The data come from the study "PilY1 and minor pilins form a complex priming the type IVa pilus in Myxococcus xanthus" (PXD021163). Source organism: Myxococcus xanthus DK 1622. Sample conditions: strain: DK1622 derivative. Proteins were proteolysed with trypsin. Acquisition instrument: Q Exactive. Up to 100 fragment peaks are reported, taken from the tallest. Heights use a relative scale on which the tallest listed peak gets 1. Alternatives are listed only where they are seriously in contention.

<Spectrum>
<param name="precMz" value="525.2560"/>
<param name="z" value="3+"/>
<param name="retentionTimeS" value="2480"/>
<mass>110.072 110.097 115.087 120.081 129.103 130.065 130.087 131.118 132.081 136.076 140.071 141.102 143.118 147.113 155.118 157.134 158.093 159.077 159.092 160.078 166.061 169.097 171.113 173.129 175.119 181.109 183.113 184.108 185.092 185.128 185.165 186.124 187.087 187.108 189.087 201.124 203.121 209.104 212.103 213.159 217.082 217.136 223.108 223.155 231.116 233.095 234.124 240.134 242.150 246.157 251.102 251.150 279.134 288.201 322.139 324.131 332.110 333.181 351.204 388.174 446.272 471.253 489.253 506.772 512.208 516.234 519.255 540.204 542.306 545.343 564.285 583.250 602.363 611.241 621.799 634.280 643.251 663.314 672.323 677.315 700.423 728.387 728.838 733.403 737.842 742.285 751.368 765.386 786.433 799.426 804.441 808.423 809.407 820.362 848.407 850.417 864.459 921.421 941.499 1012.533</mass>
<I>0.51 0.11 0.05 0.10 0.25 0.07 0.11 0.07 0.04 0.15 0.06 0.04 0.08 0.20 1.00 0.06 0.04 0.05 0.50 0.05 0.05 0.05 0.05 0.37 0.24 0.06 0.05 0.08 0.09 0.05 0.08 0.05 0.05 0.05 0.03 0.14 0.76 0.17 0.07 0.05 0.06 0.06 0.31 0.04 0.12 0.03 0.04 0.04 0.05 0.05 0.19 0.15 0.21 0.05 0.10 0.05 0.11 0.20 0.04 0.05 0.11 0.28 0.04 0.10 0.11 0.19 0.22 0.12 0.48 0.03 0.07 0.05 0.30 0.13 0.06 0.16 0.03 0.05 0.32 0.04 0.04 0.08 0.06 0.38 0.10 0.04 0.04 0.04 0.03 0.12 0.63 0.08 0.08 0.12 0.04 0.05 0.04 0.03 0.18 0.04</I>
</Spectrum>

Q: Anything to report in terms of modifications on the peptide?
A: The answer is no.

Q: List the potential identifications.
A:
  VMTDDAHAMGVLGTR: 99%

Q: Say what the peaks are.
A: 110.072 Imm-H, 158.093 y1-NH3, 175.119 y1, 203.121 a2, 231.116 b2, 324.131 internal-DAH, 332.110 internal-TDD, 446.272 y4, 471.253 y9++, 506.772 y10++, 519.255 precursor-H2O+++, 545.343 y5, 564.285 y11++, 602.363 y6, 621.799 y12++, 663.314 y13-H2O++, 672.323 y13++, 728.838 y14-H2O++, 733.403 y7, 737.842 y14++, 786.433 y8-H2O, 804.441 y8, 941.499 y9, 1012.533 y10

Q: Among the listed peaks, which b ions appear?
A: b2.

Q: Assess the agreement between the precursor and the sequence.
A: From the calculated m/z, 525.2536, an error of +4.6 ppm follows.